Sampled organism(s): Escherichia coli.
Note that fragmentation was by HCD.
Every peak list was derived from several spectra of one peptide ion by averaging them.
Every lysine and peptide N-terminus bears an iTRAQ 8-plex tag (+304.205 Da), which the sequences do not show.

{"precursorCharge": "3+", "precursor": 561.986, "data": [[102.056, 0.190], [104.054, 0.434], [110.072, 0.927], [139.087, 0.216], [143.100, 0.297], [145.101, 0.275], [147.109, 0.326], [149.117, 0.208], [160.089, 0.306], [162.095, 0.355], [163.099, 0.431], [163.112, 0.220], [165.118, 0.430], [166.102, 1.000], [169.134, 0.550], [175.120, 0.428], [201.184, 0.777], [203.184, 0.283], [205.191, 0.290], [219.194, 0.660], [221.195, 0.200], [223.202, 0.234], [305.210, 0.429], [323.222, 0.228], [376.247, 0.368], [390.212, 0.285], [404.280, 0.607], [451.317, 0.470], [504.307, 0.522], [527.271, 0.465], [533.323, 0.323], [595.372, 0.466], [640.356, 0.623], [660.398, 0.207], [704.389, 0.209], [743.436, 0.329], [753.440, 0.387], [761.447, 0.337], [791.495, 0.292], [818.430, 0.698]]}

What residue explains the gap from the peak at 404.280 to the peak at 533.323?
That is a gap of 129.043, so it matches glutamate (E) (residue mass 129.043).

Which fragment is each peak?
imm(H) at 110.072, b5 at 818.430, y5 at 640.356, b1 at 404.280, y4 at 527.271, cleaved tag at 305.210, y1 at 175.120, y6 at 753.440, b2 at 533.323, y3 at 390.212, b4 at 704.389, imm(E) at 102.056

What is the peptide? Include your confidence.
VENGNIILHTNR
Posterior probability: 99%
Other contenders: none

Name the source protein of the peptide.
Thioredoxin reductase (trxB, P0A9P4), residues 195 to 206.